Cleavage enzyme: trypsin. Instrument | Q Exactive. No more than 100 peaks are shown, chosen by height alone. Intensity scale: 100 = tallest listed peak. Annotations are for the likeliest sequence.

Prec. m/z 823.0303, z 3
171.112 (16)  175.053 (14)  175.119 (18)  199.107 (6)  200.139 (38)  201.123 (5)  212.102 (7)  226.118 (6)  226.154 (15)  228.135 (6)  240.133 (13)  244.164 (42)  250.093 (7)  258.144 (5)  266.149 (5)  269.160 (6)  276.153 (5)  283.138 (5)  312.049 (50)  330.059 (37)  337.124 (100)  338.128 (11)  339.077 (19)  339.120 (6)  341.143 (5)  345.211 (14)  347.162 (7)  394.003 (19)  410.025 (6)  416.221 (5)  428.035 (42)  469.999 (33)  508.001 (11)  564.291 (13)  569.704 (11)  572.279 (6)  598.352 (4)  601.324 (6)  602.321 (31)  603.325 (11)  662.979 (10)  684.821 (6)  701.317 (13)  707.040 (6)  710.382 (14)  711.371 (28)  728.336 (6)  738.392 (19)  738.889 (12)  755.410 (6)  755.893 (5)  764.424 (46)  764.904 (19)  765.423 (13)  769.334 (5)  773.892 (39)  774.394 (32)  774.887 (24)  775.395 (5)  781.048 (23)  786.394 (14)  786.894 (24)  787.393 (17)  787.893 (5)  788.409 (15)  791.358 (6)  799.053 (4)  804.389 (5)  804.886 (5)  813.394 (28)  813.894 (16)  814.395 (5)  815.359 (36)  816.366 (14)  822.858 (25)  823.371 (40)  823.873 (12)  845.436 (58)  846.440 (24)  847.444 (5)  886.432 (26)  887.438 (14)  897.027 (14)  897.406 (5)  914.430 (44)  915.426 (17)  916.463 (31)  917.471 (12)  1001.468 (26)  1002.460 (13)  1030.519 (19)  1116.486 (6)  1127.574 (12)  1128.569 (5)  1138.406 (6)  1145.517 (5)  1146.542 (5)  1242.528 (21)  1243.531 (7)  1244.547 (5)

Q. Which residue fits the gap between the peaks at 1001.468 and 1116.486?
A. With a residue mass of 115.027, aspartate (D) matches the gap of 115.018.

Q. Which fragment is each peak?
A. 244.164 is y2, 345.211 is y3, 602.321 is y5, 788.409 is y7, 845.436 is y8, 916.463 is y9, 1030.519 is y10, 1127.574 is y11, 564.291 is y11^2, 572.279 is b5, 701.317 is b6, 815.359 is b7, 914.430 is b8, 1001.468 is b9, 1116.486 is b10, 226.154 is y2-H2O, 228.135 is y4-H2O^2, 684.821 is y14-H3PO4^2, 728.336 is y15-H3PO4^2, 897.406 is b8-NH3, 1242.528 is b12-H3PO4, 791.358 is b16-H3PO4^2, 886.432 is a8, 283.138 is int PNA, 603.325 is y5 isotope, 816.366 is b7 isotope, 846.440 is y8 isotope, 847.444 is y8 2nd isotope, 887.438 is a8 isotope, 915.426 is b8 isotope, 917.471 is y9 isotope, 1128.569 is y11 isotope, 1243.531 is b12-H3PO4 isotope

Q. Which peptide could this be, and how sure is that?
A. {"ANRTEENVSDGS(+79.97)PNAGSVEQTPK": "99%"}

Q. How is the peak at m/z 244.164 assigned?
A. The peak at m/z 244.164 belongs to y2, i.e. the last 2 residues (PK), charge 1+.

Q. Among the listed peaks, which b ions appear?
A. b5, b6, b7, b8, b9 and b10.